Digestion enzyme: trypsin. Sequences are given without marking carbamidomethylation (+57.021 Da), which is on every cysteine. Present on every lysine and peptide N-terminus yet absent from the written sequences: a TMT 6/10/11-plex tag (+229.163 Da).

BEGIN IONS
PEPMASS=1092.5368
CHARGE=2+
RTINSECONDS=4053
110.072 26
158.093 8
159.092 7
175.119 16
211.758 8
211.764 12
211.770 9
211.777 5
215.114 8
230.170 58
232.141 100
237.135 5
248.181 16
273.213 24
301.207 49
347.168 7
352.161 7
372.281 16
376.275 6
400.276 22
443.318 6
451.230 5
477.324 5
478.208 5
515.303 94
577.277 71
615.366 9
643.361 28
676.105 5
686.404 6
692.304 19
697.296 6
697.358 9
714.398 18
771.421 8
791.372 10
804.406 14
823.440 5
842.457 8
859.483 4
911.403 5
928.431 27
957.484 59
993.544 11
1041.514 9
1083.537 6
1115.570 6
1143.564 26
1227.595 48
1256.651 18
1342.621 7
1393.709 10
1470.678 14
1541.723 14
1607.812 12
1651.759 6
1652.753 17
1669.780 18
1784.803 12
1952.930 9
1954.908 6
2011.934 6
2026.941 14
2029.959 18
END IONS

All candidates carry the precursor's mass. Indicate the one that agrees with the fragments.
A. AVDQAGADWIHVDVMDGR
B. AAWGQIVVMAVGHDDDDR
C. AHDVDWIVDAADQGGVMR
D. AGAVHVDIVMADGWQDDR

Candidate A, AVDQAGADWIHVDVMDGR.

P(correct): 0.99
Peaks accounted for: {"immonium H": 110.07, "y1-NH3": 158.09, "immonium W": 159.09, "y1": 175.12, "y2-NH3": 215.11, "intact tag": 230.17, "y2": 232.14, "HV internal": 237.14, "a1": 273.21, "b1": 301.21, "y3": 347.17, "HVD internal": 352.16, "a2": 372.28, "b2": 400.28, "HVDV internal": 451.23, "y4": 478.21, "b3": 515.30, "y5": 577.28, "a4": 615.37, "b4": 643.36, "a5": 686.40, "y6": 692.30, "b11++": 697.36, "b5": 714.40, "b6": 771.42, "y7": 791.37, "b13++": 804.41, "b7": 842.46, "y8-NH3": 911.40, "y8": 928.43, "b8": 957.48, "y9": 1041.51, "parent-H2O++": 1083.54, "a9": 1115.57, "b9": 1143.56, "y10": 1227.60, "b10": 1256.65, "y11": 1342.62, "b11": 1393.71, "y13": 1470.68, "y14": 1541.72, "b13": 1607.81, "y15-H2O": 1651.76, "y15-NH3": 1652.75, "y15": 1669.78, "y16": 1784.80, "b16": 1952.93}